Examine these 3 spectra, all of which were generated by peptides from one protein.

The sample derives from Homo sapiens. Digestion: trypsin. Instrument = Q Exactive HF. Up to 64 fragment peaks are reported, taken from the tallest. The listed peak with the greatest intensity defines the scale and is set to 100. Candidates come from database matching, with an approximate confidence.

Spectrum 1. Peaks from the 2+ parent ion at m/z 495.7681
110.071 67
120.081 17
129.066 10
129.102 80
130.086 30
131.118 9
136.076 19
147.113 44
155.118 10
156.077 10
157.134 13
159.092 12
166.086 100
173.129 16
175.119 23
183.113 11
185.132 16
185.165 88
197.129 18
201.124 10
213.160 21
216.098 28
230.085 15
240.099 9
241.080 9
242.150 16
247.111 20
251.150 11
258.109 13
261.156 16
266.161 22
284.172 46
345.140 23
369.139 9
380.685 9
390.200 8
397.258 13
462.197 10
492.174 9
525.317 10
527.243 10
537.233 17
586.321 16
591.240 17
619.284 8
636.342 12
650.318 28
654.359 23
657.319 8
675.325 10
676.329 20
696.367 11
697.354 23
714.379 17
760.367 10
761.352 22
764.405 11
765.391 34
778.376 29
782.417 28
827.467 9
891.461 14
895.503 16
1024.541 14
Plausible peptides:
1. VLQLM(+15.99)ENK (0.99)
Explained peaks: 147.113 = y1, 261.156 = y2, 390.200 = y3, 537.233 = y4, 650.318 = y5, 778.376 = y6, 891.461 = y7, 213.160 = b2, 129.102 = y1-H2O, 130.086 = y1-NH3, 586.321 = y5-CH4SO, 714.379 = y6-CH4SO, 760.367 = y6-H2O, 761.352 = y6-NH3, 380.685 = y6-H2O++, 827.467 = y7-CH4SO, 185.165 = a2

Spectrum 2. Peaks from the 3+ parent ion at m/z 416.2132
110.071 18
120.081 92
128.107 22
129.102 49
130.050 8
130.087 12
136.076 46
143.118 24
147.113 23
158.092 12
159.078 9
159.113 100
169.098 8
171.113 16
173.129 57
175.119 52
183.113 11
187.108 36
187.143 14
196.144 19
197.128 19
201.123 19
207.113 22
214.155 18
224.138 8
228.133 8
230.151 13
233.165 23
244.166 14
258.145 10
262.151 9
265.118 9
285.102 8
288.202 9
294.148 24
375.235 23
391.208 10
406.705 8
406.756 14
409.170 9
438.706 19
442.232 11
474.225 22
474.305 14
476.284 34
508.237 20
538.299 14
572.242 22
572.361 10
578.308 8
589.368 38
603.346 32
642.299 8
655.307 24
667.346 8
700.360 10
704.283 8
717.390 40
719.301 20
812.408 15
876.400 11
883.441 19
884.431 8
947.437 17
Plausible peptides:
1. LSVASFNHM(+15.99)PK (0.99)
Explained peaks: 147.113 = y1, 244.166 = y2, 642.299 = y5, 876.400 = y7, 438.706 = y7++, 947.437 = y8, 474.225 = y8++, 201.123 = b2, 129.102 = y1-H2O, 130.087 = y1-NH3, 578.308 = y5-CH4SO, 812.408 = y7-CH4SO, 406.705 = y7-CH4SO++, 883.441 = y8-CH4SO, 183.113 = b2-H2O, 173.129 = a2, 258.145 = internal SVA, 110.071 = imm(H), 120.081 = imm(F)

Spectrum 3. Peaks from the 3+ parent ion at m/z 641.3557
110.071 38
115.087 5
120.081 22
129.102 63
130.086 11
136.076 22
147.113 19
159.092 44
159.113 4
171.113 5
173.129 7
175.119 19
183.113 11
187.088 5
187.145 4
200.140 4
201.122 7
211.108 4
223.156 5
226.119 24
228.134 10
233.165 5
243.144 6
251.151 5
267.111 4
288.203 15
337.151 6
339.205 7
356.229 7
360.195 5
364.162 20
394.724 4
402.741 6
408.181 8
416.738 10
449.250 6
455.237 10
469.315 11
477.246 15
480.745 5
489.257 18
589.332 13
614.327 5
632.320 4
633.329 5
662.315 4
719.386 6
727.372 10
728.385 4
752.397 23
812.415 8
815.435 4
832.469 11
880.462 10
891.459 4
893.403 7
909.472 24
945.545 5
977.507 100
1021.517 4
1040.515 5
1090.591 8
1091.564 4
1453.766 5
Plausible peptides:
1. LNKIPEHIPQYTAELR (0.99)
Explained peaks: 175.119 = y1, 288.203 = y2, 589.332 = y5, 752.397 = y6, 977.507 = y8, 489.257 = y8++, 1090.591 = y9, 614.327 = y10++, 727.372 = y12++, 228.134 = b2, 356.229 = b3, 469.315 = b4, 832.469 = b7, 416.738 = b7++, 945.545 = b8, 480.745 = y8-NH3++, 211.108 = b2-NH3, 339.205 = b3-NH3, 815.435 = b7-NH3, 200.140 = a2, 223.156 = internal HI-CO, 226.119 = internal PQ, 243.144 = internal NK, 251.151 = internal HI, 267.111 = internal EH, 364.162 = internal PEH, 477.246 = internal IPEH, 110.071 = imm(H), 136.076 = imm(Y)

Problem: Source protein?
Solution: Slit homolog 2 protein (SLIT2, O94813).